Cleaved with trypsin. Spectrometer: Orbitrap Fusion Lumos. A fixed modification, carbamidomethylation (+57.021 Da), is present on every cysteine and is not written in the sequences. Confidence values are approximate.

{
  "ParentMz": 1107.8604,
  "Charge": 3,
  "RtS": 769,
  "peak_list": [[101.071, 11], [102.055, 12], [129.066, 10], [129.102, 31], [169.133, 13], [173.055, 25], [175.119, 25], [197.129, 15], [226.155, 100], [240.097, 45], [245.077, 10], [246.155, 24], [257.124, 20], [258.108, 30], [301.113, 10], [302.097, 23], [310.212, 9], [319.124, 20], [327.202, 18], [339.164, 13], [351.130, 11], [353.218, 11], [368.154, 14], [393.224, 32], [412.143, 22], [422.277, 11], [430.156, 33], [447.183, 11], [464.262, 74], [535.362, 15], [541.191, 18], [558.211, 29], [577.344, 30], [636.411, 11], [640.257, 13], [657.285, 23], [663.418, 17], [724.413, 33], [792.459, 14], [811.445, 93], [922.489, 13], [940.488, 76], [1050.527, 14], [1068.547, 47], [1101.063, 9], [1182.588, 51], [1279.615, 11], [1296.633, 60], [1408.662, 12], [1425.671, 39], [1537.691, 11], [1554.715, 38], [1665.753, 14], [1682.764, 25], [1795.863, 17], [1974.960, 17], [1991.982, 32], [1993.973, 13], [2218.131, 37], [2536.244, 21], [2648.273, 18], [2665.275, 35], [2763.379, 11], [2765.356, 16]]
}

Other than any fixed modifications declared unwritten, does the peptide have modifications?
No modification to report.

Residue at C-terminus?
R = arginine.

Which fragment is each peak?
Imm-Q: 101.071
Imm-E: 102.055
internal PV-28: 169.133
b2: 173.055
y1: 175.119
internal PV: 197.129
internal PK: 226.155
internal EQ-18: 240.097
internal DE: 245.077
y2: 246.155
internal QQ: 257.124
internal EQ: 258.108
b3: 302.097
internal PVL: 310.212
internal TPK: 327.202
y3: 393.224
b4-18: 412.143
internal PKPV: 422.277
b4: 430.156
y4: 464.262
internal PKPVL: 535.362
b5-17: 541.191
b5: 558.211
y5: 577.344
b6-17: 640.257
b6: 657.285
internal PKPVLQ: 663.418
y6: 724.413
y7: 811.445
y8: 940.488
y9-18: 1050.527
y9: 1068.547
y10: 1182.588
y11-17: 1279.615
y11: 1296.633
y12: 1425.671
y13-17: 1537.691
y13: 1554.715
y14-17: 1665.753
y14: 1682.764
y15: 1795.863
y17-17: 1974.960
y17: 1991.982
y22: 2536.244
y23-17: 2648.273
y23: 2665.275

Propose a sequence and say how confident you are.
GDEQQVESMTPKPVLQEENNQESFIAFAR
P(correct): 99%
Close rivals: n/a

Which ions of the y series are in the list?
y1, y2, y3, y4, y5, y6, y7, y8, y9, y10, y11, y12, y13, y14, y15, y17, y22 and y23.

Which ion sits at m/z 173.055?
m/z 173.055 is labelled b2, which refers to the first 2 residues (GD), charge 1+.